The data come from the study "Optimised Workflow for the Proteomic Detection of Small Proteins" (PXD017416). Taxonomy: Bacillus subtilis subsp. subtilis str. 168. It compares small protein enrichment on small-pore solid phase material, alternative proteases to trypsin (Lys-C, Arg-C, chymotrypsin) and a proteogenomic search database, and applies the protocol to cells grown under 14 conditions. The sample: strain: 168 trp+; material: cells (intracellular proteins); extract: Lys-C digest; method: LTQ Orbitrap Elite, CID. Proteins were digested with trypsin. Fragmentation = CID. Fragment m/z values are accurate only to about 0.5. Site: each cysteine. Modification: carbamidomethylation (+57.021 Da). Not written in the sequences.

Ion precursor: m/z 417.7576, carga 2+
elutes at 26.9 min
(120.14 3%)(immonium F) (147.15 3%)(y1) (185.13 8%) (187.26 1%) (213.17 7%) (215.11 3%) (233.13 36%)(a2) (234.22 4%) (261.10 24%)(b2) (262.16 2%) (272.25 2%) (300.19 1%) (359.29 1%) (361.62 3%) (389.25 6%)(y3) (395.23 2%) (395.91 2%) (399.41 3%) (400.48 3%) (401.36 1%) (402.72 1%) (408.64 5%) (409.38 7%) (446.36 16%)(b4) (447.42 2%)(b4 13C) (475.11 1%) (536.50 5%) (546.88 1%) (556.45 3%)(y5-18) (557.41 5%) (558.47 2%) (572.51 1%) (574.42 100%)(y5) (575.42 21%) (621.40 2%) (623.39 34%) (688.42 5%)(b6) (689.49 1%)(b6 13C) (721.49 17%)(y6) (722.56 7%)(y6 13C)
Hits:
1. IFGKELK (0.70)
2. LFQSIVK (0.05)
3. none of these (0.25)
The fragments do not clearly separate these candidates.
Measured neutral mass: 833.501 Da